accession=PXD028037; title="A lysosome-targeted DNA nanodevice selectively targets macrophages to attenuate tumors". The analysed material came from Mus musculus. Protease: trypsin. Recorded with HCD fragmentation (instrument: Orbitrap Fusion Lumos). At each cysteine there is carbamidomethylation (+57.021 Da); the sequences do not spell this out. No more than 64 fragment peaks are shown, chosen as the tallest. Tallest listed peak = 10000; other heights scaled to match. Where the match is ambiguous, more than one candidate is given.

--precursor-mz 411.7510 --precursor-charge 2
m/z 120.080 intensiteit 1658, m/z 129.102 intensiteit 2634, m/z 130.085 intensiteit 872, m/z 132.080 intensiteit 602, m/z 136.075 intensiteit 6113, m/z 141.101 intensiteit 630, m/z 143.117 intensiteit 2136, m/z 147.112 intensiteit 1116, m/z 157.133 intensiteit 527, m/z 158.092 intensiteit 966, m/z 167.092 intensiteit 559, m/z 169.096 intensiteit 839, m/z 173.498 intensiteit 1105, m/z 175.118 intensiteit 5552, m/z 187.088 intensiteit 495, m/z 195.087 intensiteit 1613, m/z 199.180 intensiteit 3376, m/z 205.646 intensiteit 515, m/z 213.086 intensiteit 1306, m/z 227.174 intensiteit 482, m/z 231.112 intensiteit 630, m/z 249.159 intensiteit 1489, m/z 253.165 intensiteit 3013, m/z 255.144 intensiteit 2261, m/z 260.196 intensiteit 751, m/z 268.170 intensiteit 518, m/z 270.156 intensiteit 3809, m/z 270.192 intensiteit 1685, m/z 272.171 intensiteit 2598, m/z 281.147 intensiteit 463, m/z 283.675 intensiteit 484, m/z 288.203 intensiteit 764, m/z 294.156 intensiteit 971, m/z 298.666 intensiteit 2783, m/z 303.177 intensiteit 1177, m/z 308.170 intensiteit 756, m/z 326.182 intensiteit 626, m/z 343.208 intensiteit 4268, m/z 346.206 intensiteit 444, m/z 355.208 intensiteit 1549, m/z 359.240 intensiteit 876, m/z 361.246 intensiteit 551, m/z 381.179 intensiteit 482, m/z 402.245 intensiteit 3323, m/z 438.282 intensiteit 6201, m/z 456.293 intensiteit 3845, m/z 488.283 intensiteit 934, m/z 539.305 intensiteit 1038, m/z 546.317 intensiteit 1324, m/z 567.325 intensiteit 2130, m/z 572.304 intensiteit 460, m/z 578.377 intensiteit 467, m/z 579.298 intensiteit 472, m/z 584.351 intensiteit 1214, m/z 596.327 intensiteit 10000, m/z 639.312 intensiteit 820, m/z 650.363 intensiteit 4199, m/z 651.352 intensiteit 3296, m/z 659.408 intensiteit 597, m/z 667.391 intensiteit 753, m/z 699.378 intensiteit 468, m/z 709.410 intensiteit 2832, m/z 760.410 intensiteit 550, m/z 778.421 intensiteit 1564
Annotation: y_1-NH3 at 158.092; y_1 at 175.118; a_2 at 199.180; b_2 at 227.174; y_4^2 at 270.156; y_2 at 288.203; y_5^2 at 298.666; internal LGH at 308.170; y_6^2 at 355.208; y_3 at 402.245; y_4 at 539.305; y_5-NH3 at 579.298; y_5 at 596.327; y_6 at 709.410
Peptide: ILGHNLR
P(correct): 70%
Neutral mass: 821.487 Da
Likely also present: LRPAPDQLAPR, 3+, precursor 411.91. Ions: b_2 at 270.192; y_2 at 272.171; y_3 at 343.208; b_4 at 438.282; y_4 at 456.293; y_5 at 584.351; b_6 at 650.363; y_6 at 699.378; b_7 at 778.421